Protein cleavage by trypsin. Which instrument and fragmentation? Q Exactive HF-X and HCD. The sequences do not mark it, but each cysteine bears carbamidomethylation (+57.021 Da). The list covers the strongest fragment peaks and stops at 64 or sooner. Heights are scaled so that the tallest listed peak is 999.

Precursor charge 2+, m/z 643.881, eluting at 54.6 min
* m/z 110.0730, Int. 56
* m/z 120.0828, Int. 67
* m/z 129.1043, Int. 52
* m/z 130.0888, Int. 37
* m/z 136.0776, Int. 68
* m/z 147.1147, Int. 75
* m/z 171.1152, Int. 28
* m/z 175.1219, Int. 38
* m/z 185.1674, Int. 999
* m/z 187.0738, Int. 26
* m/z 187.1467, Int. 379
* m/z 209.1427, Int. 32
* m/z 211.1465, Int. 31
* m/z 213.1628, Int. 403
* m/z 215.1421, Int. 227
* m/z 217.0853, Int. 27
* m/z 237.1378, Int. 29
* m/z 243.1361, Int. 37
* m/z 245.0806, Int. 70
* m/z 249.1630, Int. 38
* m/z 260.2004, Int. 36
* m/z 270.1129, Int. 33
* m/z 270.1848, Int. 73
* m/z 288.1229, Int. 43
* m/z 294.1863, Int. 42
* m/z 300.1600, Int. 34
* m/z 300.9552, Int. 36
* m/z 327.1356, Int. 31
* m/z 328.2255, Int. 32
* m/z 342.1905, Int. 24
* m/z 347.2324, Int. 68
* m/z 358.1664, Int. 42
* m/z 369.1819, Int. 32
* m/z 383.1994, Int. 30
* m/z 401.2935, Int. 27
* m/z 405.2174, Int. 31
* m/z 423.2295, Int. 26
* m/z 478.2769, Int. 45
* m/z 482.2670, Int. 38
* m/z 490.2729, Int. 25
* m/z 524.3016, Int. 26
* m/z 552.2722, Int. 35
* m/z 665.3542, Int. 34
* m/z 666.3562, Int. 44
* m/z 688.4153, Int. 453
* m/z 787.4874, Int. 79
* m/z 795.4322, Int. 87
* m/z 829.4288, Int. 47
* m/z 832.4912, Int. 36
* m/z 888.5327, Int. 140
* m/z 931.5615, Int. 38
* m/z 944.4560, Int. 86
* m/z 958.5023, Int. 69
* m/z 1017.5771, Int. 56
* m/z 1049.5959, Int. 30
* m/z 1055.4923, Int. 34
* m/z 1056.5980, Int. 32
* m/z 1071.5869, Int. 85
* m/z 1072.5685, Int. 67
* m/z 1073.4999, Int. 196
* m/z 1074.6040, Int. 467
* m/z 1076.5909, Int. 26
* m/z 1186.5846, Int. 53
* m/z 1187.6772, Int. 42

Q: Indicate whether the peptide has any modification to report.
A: None to report.

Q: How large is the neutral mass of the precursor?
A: Using (m/z − 1.00728) × 2, the mass is 1285.747 Da.

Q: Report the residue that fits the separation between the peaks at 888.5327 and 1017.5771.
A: gap=129.0444; residue=glutamate (E); residue mass=129.0426

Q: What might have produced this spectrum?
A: {"VLGETVPLMSLK": "99%"}

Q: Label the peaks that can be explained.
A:
129.10  y1-18
130.09  y1-17
147.11  y1
171.12  internal-LG
185.17  a2
187.07  internal-GE
211.15  internal-PL
213.16  b2
260.20  y2
270.11  internal-GET-18
270.18  b3
288.12  internal-GET
300.16  internal-LGE
342.19  internal-PLM
347.23  y3
478.28  y4
482.27  b5-18
688.42  y6
787.49  y7
888.53  y8
1017.58  y9
1056.60  y10-18
1074.60  y10
1187.68  y11